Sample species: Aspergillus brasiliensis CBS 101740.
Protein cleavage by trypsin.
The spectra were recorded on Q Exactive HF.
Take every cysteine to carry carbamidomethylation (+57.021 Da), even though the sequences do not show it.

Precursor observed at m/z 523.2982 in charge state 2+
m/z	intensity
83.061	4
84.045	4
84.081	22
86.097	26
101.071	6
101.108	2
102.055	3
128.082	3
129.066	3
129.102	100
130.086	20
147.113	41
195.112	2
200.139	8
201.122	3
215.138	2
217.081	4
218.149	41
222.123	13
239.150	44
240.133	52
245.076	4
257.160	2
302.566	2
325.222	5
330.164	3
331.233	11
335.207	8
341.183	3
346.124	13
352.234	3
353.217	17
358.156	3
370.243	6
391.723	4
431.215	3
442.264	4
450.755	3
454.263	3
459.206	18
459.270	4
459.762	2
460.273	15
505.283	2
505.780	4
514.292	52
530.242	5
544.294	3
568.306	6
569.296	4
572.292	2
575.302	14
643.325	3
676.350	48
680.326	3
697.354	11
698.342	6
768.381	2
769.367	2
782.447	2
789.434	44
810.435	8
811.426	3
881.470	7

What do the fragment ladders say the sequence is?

In neutral form, the 2+ precursor at m/z 523.2982 has a mass of 1044.582 Da.

y series, C-terminal residue first, counted from water plus a proton (19.018):
y1 147.113: +128.095 = K
y2 218.149: +71.036 = A
y3 331.233: +113.084 = L/I
y4 460.273: +129.040 = E
y5 575.302: +115.029 = D
y6 676.350: +101.048 = T
y7 789.434: +113.084 = L/I
The whole peptide (MH+) lies 256.16 above the last y ion, matching a mass that would fit K + Q

b series, read from the N-terminus, beginning at a proton (1.007):
b2 257.160: +256.153 = a mass that would fit K + Q
b3 370.243: +113.083 = L/I

Combined: (256.153 Da)LTDELAK. These steps give only the mass of each gap. Mass does not tell L from I, so L stands for either.

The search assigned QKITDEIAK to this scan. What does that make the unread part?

QK accounts for the 256.153 gap (calc. 256.154).
Total: 1044.582 Da calculated, 1044.582 Da from the precursor.

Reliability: almost certain, 99%
Peak annotations: [(84.05, "E-H2O immonium"), (84.08, "K-NH3 immonium"), (86.10, "L/I immonium"), (101.07, "a1"), (101.11, "K immonium"), (102.06, "E immonium"), (129.10, "y1-H2O"), (130.09, "y1-NH3"), (147.11, "y1"), (200.14, "y2-H2O"), (201.12, "y2-NH3"), (215.14, "internal IT"), (217.08, "internal TD"), (218.15, "y2"), (239.15, "b2-H2O"), (240.13, "b2-NH3"), (245.08, "internal DE"), (257.16, "b2"), (330.16, "y6-NH3^2"), (331.23, "y3"), (346.12, "internal TDE"), (352.23, "b3-H2O"), (353.22, "b3-NH3"), (370.24, "b3"), (442.26, "y4-H2O"), (450.76, "y8-NH3^2"), (454.26, "b4-NH3"), (459.21, "internal ITDE"), (459.27, "y8^2"), (460.27, "y4"), (514.29, "parent-H2O^2"), (568.31, "b5-H2O"), (569.30, "b5-NH3"), (575.30, "y5"), (676.35, "y6"), (697.35, "b6-H2O"), (789.43, "y7"), (810.44, "b7-H2O"), (811.43, "b7-NH3"), (881.47, "b8-H2O")]